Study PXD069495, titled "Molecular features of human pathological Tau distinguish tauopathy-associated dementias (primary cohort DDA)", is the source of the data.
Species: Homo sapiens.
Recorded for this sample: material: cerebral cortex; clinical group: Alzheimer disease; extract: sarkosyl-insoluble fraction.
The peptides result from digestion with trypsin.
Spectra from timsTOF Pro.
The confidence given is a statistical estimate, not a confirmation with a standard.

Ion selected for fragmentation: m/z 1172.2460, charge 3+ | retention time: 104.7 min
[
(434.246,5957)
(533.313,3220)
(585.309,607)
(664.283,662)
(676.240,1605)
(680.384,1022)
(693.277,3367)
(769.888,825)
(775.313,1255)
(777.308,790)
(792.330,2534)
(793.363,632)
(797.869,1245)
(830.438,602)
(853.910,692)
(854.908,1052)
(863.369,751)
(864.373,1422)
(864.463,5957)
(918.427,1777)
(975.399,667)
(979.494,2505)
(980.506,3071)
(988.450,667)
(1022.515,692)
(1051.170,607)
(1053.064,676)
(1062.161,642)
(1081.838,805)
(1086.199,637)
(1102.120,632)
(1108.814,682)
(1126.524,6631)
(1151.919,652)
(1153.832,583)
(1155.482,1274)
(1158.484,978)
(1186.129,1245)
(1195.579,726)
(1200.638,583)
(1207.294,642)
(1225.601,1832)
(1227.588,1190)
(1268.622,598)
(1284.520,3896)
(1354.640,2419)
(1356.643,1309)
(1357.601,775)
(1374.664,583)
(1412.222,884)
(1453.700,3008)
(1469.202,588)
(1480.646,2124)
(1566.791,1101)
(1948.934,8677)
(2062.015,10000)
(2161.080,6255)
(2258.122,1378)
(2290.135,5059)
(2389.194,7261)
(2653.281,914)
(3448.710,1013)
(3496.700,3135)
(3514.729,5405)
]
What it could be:
1) QC[Propionamide]DQFVAEYEPVLIEILVEVM[Oxidation]DPSFVC[Propionamide]LK	0.99
Monoisotopic mass: 3513.7122 Da; Cleavages seen: 16 of 28; Order not shown by the fragments: Q1-F5, E8-Y9, P11-V12, L13-I16, P23-S24, C27-K29
Explained peaks: y3 +C[Propionamide]LK at 434.246; y4 +V at 533.313; y5 +F at 680.384; y7 +PS at 864.463; y8 +D at 979.494; y9 +M[Oxidation] at 1126.524; y10 +V at 1225.601; y11 +E at 1354.640; y12 +V at 1453.700; y13 +L at 1566.791; b5 at 693.277; b6 +V at 792.330; b7 +A at 863.369; b9 +EY at 1155.482; b10 +E at 1284.520; b12 +PV at 1480.646; b16 at 1948.934; b17 +L at 2062.015; b18 +V at 2161.080; b19 +E at 2290.135; b20 +V at 2389.194; b5-NH3 at 676.240; b6-NH3 at 775.313; b8-NH3 at 975.399; precursor at 3514.729; y8 isotope at 980.506